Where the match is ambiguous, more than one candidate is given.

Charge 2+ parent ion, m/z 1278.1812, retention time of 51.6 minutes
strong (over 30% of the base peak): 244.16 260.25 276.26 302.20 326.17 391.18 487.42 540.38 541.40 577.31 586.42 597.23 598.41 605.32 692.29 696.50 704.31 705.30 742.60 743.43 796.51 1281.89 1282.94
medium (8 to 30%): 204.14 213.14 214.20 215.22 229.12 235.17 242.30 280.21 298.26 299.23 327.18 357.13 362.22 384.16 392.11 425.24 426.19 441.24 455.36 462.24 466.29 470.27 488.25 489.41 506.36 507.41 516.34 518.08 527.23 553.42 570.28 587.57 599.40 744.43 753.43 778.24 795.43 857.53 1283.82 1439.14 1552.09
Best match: VDFQDVSDVLGVPDIVDGVVNILK, probability 0.90
Calculated mass: 2554.3530 Da | Share of listed intensity explained: 27% | Bond coverage: 10 of 23 | Protein: Uncharacterized protein LOC410829 isoform X1 (LOC410829, A0A7M7MWZ2) | Neutral mass: 2554.348 Da
Peak identities: 215.22 b2, 242.30 y2-H2O, 260.25 y2, 362.22 b3, 462.24 a4, 470.27 y4-NH3, 487.42 y4, 577.31 a5, 586.42 y5, 605.32 b5, 704.31 b6, 742.60 y7, 857.53 y8, 1281.89 y12

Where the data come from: Sample source (organism): Apis mellifera. The sample: material: hemocytes; extract: cell-surface tryptic shaving peptides. Digestion was done with trypsin. Instrument = Orbitrap Exploris 240; fragmentation = HCD. Fragment m/z values are accurate only to about 0.5.